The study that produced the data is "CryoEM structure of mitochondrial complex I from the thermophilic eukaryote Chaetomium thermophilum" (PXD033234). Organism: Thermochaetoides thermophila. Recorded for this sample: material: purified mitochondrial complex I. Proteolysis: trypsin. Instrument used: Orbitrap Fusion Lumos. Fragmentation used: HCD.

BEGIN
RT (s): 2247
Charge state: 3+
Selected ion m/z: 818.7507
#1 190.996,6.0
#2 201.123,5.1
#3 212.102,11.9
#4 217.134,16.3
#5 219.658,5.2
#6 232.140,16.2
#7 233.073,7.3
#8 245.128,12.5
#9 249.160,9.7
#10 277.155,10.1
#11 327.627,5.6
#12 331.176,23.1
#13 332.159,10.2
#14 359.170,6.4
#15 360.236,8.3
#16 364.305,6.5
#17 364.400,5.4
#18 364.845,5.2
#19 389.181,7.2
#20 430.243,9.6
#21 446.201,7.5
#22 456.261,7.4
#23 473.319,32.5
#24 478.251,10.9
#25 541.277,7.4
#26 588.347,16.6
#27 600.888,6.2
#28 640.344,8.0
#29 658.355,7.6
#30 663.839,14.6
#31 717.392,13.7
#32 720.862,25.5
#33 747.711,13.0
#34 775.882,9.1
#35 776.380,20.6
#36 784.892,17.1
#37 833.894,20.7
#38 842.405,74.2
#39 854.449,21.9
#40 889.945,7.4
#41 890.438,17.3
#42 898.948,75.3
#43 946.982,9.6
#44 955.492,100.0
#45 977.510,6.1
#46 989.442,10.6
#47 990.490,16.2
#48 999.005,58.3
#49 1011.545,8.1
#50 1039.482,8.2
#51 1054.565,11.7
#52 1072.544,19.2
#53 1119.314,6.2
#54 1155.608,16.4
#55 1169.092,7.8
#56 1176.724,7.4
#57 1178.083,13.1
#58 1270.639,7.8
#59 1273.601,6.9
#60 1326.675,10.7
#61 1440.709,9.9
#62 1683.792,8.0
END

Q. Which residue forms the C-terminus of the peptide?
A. R (arginine).

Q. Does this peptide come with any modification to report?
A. Negative.

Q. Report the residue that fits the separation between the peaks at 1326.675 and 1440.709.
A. A residue mass of 114.043, that of asparagine (N), matches the observed gap of 114.034.

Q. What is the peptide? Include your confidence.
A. VGGPFSLIDQNGNTVTHEDLKGR - 99%

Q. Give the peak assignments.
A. 201.123 (int SL), 212.102 (int GGP), 217.134 (int PF-CO), 232.140 (y2), 245.128 (int PF), 332.159 (int PFS), 359.170 (int GGPF), 360.236 (y3), 389.181 (int GPFS), 473.319 (y4), 478.251 (y8^2), 588.347 (y5), 640.344 (b7-H2O), 658.355 (b7), 663.839 (y12^2), 717.392 (y6), 720.862 (y13^2), 747.711 (y20^3), 775.882 (y14-H2O^2), 776.380 (y14-NH3^2), 784.892 (y14^2), 833.894 (y15-NH3^2), 842.405 (y15^2), 854.449 (y7), 889.945 (y16-H2O^2), 890.438 (y16-NH3^2), 898.948 (y16^2), 946.982 (y17-NH3^2), 955.492 (y8), 990.490 (y18-NH3^2), 999.005 (y18^2), 1054.565 (y9), 1072.544 (y19^2), 1155.608 (y10), 1169.092 (y22-H2O^2), 1178.083 (y22^2), 1326.675 (y12), 1440.709 (y13), 1683.792 (y15)